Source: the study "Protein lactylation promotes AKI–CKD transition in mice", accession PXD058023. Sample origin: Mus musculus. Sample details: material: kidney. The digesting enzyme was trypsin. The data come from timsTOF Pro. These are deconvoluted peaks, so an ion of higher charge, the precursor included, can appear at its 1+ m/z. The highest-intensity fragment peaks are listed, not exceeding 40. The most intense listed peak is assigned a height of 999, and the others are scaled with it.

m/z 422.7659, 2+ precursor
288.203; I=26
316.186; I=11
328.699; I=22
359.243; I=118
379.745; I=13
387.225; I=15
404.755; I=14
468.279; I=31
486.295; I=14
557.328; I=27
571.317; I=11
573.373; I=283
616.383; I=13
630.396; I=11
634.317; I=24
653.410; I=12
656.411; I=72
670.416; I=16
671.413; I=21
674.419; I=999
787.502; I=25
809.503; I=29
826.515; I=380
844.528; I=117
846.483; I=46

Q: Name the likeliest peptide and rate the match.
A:
1. GLTK[hydroxyisobutyryl]ALR	0.90

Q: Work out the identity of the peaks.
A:
- y2, 288.203
- int TK[hydroxyisobutyryl], 316.186
- y3, 359.243
- int TK[hydroxyisobutyryl]A, 387.225
- b4-H2O, 468.279
- b4, 486.295
- b5, 557.328
- y4, 573.373
- y5-H2O, 656.411
- b6, 670.416
- y5, 674.419
- y6, 787.502
- parent, 844.528

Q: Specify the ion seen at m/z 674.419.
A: For m/z 674.419, the assignment is y5: the last 5 residues (TKALR), charge 1+.

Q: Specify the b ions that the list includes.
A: b4, b5 and b6.

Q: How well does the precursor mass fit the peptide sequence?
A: Calc. m/z 422.7662, error -0.7 ppm.